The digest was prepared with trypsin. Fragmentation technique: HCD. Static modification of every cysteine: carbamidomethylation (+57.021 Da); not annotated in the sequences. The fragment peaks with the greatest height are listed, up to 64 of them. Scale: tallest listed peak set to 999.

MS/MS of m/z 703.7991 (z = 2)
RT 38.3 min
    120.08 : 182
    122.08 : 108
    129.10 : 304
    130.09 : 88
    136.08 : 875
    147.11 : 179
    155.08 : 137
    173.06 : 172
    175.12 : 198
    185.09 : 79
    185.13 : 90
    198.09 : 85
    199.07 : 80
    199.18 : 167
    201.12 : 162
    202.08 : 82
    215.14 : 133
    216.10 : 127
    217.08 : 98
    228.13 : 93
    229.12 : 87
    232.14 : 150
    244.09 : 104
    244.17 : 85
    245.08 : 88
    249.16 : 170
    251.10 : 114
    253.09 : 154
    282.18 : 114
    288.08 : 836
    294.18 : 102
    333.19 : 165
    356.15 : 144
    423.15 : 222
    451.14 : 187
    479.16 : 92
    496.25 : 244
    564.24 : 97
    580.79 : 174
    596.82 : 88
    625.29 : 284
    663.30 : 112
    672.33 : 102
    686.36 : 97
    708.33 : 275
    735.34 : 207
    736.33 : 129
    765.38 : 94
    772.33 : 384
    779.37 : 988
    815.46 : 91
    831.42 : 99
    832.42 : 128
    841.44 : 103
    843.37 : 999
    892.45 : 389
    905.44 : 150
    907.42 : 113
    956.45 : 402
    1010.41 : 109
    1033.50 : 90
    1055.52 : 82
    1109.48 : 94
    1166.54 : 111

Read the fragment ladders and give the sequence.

Precursor at m/z 703.7991 and 2+, hence neutral mass 1405.584 Da.

The y ladder begins at 19.018 (water plus a proton) and is read from the C-terminus:
y1 175.12: +156.10 = R
y2 232.14: +57.02 = G
y3 333.19: +101.05 = T
y4 496.25: +163.06 = Y
y5 625.29: +129.04 = E
y6 772.33: +147.04 = M(+15.99)
y7 843.37: +71.04 = A
y8 956.45: +113.08 = L/I
Between the last y ion and the whole peptide (MH+): 450.14 = a gap, not read here

b ladder as read from the N-terminus, with a proton (1.007) as the base:
b2 173.06: +172.05 = possibly D + G (order not shown)
b3 288.08: +115.02 = D
b4 451.14: +163.06 = Y

These steps get as far as [gap 172.05]DYLAM[+15.9949]EYTGR, leaving the gaps open. Leu and Ile weigh the same, so both are written L.

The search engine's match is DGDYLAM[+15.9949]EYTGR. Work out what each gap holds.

The gap of 172.05 is DG, calculated 172.048.
Total: 1405.582 Da calculated, 1405.584 Da from the precursor.

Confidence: confident, 99%
Fragment assignments: 136.08 [Imm-Y]; 173.06 [b2]; 175.12 [y1]; 232.14 [y2]; 288.08 [b3]; 333.19 [y3]; 423.15 [a4]; 451.14 [b4]; 496.25 [y4]; 625.29 [y5]; 708.33 [y6-CH4SO]; 772.33 [y6]; 779.37 [y7-CH4SO]; 843.37 [y7]; 892.45 [y8-CH4SO]; 956.45 [y8]; 1010.41 [b9-CH4SO]; 1055.52 [y9-CH4SO]